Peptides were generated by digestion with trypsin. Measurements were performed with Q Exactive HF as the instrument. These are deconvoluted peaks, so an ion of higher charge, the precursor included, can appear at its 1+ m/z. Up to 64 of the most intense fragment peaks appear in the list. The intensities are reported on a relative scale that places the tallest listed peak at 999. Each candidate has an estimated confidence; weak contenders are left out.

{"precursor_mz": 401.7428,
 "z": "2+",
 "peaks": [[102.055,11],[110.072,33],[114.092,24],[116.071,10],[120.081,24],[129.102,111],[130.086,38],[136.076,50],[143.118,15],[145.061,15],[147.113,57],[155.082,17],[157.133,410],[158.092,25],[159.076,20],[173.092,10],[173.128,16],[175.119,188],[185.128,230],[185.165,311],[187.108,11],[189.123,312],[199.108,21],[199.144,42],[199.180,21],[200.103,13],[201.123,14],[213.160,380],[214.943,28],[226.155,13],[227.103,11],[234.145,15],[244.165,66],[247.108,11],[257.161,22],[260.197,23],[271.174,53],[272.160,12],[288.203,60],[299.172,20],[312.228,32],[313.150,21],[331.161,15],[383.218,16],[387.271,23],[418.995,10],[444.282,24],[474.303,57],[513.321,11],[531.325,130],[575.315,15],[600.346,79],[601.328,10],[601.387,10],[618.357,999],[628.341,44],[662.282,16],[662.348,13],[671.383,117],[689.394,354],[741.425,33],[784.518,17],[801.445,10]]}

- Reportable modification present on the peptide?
  No.

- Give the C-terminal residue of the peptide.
  Arginine, i.e. R.

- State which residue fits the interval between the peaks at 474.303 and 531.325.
  The gap amounts to 57.022; the matching residue is glycine (G) at residue mass 57.021.

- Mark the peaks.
    145.061 int SG
  157.133 a(2)
  158.092 y(1)-NH3
  159.076 int AS
  175.119 y(1)
  185.128 b(2)
  185.165 int VL-CO
  187.108 int SV
  213.160 int VL
  244.165 a(3)
  257.161 y(5)-H2O²⁺
  271.174 y(2)-NH3
  272.160 b(3)
  288.203 y(2)
  331.161 int SGSV
  387.271 y(3)
  474.303 y(4)
  531.325 y(5)
  600.346 y(6)-H2O
  601.328 y(6)-NH3
  618.357 y(6)
  671.383 y(7)-H2O
  689.394 y(7)

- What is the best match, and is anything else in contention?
  LASGSVLR - 99%